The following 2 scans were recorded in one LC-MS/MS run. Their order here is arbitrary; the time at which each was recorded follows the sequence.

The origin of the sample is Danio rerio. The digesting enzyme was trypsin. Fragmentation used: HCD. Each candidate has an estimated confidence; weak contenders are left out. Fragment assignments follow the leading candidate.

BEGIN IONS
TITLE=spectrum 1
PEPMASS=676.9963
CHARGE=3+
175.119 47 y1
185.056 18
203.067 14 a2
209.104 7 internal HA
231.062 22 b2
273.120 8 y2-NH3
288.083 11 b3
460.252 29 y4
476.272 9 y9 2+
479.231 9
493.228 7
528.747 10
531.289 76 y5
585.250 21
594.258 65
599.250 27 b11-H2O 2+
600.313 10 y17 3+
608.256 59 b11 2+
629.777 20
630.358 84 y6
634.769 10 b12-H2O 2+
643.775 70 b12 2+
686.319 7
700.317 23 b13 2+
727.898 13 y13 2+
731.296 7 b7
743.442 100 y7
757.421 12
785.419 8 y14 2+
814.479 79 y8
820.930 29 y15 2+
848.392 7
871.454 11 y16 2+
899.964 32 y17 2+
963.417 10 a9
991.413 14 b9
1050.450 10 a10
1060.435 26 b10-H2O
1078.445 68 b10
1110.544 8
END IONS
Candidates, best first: {"DDGTADRPYSHALVAGIDR": "99%"}
tR = 59.9 min

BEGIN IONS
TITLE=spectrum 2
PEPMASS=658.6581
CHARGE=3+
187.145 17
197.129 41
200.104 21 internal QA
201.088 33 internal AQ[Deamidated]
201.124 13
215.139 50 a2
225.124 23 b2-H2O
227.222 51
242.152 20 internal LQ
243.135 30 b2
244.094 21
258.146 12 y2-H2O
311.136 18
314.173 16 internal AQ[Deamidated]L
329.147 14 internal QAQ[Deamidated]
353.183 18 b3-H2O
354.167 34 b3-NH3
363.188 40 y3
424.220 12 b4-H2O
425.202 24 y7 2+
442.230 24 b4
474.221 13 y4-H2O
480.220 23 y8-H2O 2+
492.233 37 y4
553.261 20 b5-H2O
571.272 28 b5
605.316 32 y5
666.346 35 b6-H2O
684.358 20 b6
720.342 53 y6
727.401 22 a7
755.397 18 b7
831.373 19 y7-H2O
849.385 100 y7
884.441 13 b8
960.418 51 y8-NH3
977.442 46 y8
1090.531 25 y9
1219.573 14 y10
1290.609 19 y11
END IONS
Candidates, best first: {"ELQAQ[Deamidated]LAELQEDLESEK": "99%"}
tR = 110.6 min